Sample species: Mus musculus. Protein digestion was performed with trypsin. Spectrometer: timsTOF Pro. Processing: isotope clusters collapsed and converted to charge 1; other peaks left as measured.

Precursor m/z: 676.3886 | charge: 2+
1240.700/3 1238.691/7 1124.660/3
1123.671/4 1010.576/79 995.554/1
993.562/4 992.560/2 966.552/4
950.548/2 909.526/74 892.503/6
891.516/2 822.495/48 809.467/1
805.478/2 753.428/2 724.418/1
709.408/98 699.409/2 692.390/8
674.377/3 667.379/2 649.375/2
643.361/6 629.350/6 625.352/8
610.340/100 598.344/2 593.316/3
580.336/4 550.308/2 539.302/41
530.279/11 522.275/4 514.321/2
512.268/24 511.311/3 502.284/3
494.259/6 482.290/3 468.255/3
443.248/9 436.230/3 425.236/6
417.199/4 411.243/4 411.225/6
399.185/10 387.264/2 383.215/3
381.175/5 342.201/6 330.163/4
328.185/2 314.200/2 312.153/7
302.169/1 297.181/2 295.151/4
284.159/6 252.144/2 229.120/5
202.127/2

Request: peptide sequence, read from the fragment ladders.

At charge 2+, a precursor m/z of 676.3886 gives a neutral mass of 1350.763 Da.

Start at 19.018 (water plus a proton) and follow the y series from the C-terminus:
y? 411.243: +392.225 = a gap, left open
y? 482.290: +71.047 = A
y? 539.302: +57.012 = G
y? 610.340: +71.038 = A
y? 709.408: +99.068 = V
y? 822.495: +113.087 = L/I
y? 909.526: +87.031 = S
y? 1010.576: +101.050 = T
y? 1123.671: +113.095 = L/I
y? 1238.691: +115.020 = D
MH+ - last y ion: 113.08 = L/I

b ions in order from the N-terminus, measured from a proton (1.007):
b2 229.120: +228.113 = a gap that may be D + L/I, or E + V, or M + P (this step gives no order)
b3 342.201: +113.081 = L/I
b4 443.248: +101.047 = T
b5 530.279: +87.031 = S
b6 643.361: +113.082 = L/I

The steps fix LDLTSLVAGA[gap 392.225], where a mass stands for residues that they leave open. Any L could be I.

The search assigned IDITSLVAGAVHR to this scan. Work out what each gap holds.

392.225 = VHR (calculated 392.228)
The whole peptide comes to 1350.762 Da, against 1350.763 measured.

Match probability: 99%
Peak identities: {"229.120": "b2", "284.159": "int. ITS-H2O", "295.151": "y2-NH3", "302.169": "int. ITS", "312.153": "int. DIT-H2O", "330.163": "int. DIT", "342.201": "b3", "411.243": "y3", "417.199": "int. DITS", "425.236": "b4-H2O", "443.248": "b4", "482.290": "y4", "502.284": "a5", "512.268": "b5-H2O", "522.275": "y5-NH3", "530.279": "b5", "539.302": "y5", "580.336": "b12-H2O++", "593.316": "y6-NH3", "610.340": "y6", "625.352": "b6-H2O", "643.361": "b6", "667.379": "precursor-H2O++", "692.390": "y7-NH3", "709.408": "y7", "724.418": "b7-H2O", "805.478": "y8-NH3", "822.495": "y8", "891.516": "y9-H2O", "892.503": "y9-NH3", "909.526": "y9", "992.560": "y10-H2O", "993.562": "y10-NH3", "1010.576": "y10", "1123.671": "y11", "1238.691": "y12"}